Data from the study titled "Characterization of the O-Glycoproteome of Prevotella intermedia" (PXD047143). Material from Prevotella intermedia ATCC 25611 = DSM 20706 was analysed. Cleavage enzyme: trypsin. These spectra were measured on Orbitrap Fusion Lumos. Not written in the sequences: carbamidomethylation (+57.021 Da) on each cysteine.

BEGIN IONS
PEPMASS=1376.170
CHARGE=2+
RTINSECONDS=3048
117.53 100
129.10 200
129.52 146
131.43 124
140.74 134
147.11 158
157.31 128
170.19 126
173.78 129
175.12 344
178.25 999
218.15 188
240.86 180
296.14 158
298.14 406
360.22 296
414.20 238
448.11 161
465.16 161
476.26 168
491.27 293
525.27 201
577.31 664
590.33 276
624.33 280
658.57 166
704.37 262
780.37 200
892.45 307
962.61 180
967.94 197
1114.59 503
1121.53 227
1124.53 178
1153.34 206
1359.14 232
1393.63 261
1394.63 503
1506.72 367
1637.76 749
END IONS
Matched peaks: 147.11 = y1 | 218.15 = y2 | 360.22 = y4 | 491.27 = y5 | 590.33 = y6 | 704.37 = y7 | 1114.59 = y11 | 1393.63 = b14 | 1506.72 = b15 | 1637.76 = b16 | 967.94 = b19++ | 129.10 = y1-H2O | 298.14 = int PEA | 525.27 = int PEALN | 624.33 = int PEALNV
Candidate sequences:
1) AQGGNVGLSLHEDDLMPEALNVMAAAK 90%
Modified residues: none | Chemical formula: C116H191N33O40S2 | Matched intensity: 43% | Bonds covered: 10 of 26 | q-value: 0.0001 | Taxon: Prevotella intermedia | Neutral mass: 2750.325 Da